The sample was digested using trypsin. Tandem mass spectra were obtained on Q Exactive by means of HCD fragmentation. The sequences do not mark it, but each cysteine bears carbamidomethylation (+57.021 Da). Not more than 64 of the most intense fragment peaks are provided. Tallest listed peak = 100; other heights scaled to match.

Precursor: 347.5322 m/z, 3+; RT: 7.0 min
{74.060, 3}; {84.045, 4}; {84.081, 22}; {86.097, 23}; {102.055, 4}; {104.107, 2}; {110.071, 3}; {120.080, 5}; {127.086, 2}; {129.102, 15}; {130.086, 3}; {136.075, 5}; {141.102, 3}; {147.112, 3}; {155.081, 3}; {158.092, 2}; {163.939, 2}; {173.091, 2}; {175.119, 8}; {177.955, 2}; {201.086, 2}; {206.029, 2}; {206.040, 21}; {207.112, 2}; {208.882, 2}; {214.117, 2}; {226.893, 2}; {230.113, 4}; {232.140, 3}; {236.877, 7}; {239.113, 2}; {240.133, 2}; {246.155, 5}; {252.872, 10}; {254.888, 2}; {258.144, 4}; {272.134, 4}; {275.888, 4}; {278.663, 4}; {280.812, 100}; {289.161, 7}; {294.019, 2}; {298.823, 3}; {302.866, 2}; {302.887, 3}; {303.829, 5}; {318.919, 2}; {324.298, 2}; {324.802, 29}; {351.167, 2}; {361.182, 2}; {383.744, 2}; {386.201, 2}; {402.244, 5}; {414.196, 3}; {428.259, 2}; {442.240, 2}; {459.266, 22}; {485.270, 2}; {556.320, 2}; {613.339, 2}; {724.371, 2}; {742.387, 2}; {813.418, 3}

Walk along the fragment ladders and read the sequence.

Precursor m/z = 347.5322, charge = 3+, neutral mass = 1039.575 Da.

y series, C-terminal residue first, counted from water plus a proton (19.018):
y1 175.119: +156.101 = R
y2 289.161: +114.042 = N
y3 402.244: +113.083 = L/I
y4 459.266: +57.022 = G
y5 556.320: +97.054 = P
y6 613.339: +57.019 = G
y7 742.387: +129.048 = E
y8 813.418: +71.031 = A
Last y -> MH+ (whole peptide): 227.16 = a mass that would fit K + V

Together the steps give [227.16 Da]AEGPGLNR, with each open stretch written as its mass. Leu and Ile weigh the same, so both are written L.

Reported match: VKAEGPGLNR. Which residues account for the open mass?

Gap 227.16 -> VK (227.163)
Peptide mass: 1039.577 Da (calculated).

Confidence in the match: confident
Assignments: E-H2O immonium 84.045, K-NH3 immonium 84.081, L/I immonium 86.097, E immonium 102.055, b3-H2O++ 141.102, y1-NH3 158.092, y1 175.119, y2-NH3 272.134, y5++ 278.663, y2 289.161, internal-KAEG 386.201, y3 402.244, y4-NH3 442.240, y4 459.266, b5 485.270, y5 556.320, y6 613.339, y7-H2O 724.371, y7 742.387, y8 813.418